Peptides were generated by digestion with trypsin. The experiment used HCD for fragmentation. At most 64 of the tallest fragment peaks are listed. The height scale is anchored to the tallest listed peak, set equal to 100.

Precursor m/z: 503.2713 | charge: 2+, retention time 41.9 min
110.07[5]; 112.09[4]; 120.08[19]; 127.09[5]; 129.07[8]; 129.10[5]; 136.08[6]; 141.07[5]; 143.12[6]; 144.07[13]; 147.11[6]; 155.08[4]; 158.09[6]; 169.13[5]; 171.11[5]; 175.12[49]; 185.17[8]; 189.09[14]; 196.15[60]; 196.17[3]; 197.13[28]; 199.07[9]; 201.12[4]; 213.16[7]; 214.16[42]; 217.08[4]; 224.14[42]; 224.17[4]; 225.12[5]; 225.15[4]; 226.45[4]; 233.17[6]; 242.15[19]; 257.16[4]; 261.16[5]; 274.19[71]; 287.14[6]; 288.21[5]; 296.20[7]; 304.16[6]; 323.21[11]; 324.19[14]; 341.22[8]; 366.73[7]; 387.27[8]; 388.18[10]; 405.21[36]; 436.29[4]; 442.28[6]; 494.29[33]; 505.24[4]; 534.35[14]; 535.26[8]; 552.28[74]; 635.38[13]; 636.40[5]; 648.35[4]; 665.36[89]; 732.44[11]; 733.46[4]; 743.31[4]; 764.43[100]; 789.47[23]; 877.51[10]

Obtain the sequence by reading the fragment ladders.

The precursor sits at m/z 503.2713 with charge 2+, so the neutral mass is 1004.528 Da.

Stepping through the y ions from the C-terminus, beginning from water plus a proton (19.018):
y1 175.12: +156.10 = R
y2 288.21: +113.09 = L/I
y3 387.27: +99.06 = V
y4 534.35: +147.08 = F
y5 635.38: +101.03 = T
y6 732.44: +97.06 = P
y7 789.47: +57.03 = G
From: last y ion; to: whole peptide (MH+); difference: 216.07 = a gap that fits D + T, or E + S (order open)

These steps get as far as [216.07 Da]GPTFVLR, leaving the gaps open. I and L are not distinguished.

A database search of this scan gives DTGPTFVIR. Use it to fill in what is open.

Gap 216.07 -> DT (216.075)
Calculated mass 1004.529 Da; observed 1004.528 Da.

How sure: firm
Labelled peaks:
  112.09 Imm-R-NH3
  120.08 Imm-F
  158.09 y1-NH3
  175.12 y1
  189.09 a2
  199.07 b2-H2O
  217.08 b2
  288.21 y2
  366.73 y6++
  387.27 y3
  534.35 y4
  635.38 y5
  732.44 y6
  789.47 y7